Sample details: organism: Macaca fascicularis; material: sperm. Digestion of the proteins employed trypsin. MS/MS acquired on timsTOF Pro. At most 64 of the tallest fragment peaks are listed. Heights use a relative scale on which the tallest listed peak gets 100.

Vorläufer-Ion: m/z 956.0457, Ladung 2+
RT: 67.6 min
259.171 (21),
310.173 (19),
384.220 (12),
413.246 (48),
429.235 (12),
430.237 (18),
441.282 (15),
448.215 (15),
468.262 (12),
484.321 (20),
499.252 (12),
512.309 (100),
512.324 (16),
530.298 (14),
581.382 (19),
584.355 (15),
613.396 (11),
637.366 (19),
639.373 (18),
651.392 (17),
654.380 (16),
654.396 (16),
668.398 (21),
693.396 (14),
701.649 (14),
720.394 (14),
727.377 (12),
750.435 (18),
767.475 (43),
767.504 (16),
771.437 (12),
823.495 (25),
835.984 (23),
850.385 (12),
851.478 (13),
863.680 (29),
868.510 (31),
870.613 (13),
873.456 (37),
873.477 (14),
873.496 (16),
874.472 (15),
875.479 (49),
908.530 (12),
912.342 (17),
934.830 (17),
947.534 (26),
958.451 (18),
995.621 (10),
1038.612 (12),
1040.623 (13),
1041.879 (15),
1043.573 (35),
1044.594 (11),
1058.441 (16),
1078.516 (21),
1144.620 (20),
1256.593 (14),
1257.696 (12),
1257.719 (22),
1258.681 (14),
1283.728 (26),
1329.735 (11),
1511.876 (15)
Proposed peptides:
- VAAK[+43.0058]VAALTGLPFVTAPNK, unlikely
- [+43.0058]-VAAKVAALTGLPFVTAPNK, unlikely
Neutral mass: 1910.077 Da
Ions assigned, assuming the first: b4 413.246, y4 429.235, a5 484.321, b5 512.324, y5 530.298, b7-NH3 637.366, b7 654.396, b8-NH3 750.435, b8 767.475, b9-NH3 851.478, b9 868.510, y8 873.477, b18-NH3++ 874.472, b10-NH3 908.530, parent-NH3++ 947.534, b11 1038.612, y10 1043.573, y11 1144.620, y12 1257.719